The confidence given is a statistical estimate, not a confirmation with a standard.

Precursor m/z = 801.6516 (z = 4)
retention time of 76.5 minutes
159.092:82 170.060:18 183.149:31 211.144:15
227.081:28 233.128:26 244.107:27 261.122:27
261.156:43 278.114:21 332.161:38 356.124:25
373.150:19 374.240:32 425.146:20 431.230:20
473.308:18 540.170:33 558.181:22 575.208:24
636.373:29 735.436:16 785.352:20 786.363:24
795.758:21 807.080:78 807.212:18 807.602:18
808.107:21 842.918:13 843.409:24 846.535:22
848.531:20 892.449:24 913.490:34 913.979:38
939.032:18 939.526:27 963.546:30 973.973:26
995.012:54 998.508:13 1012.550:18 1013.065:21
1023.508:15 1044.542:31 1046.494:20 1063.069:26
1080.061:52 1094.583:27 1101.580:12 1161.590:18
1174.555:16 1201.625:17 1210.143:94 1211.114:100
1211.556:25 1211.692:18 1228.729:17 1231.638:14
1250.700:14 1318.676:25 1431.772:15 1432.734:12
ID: WGESDPLPYAVYGHTVLSHMDLVYVIGGK
Estimated confidence: very high
Elemental formula: C149H219N35O42S; Monoisotopic mass: 3202.5798 Da; Source protein: Kelch-like protein 40 (Klhl40, Q9D783)
Annotation:
159.092 imm(W)
183.149 internal PL-CO
211.144 internal PL
233.128 internal PY-CO
244.107 b_2
261.122 internal PY
261.156 y_3
332.161 internal PYA
373.150 b_3
374.240 y_4
431.230 internal PYAV
473.308 y_5
575.208 b_5
636.373 y_6
735.436 y_7
785.352 b_7
807.080 y_22+++
848.531 y_8
913.490 y_17++
963.546 y_9
995.012 y_18++
1044.542 y_19++
1046.494 b_19-H2O++
1080.061 y_20++
1094.583 y_10
1161.590 y_21++
1201.625 y_22-NH3++
1210.143 y_22++
1231.638 y_11
1318.676 y_12
1431.772 y_13

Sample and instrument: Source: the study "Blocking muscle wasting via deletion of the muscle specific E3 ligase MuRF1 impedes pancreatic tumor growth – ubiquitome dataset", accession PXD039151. The sample under study is from Mus musculus. Enzyme: trypsin. The instrument was Orbitrap Fusion Lumos, and the fragmentation method was HCD.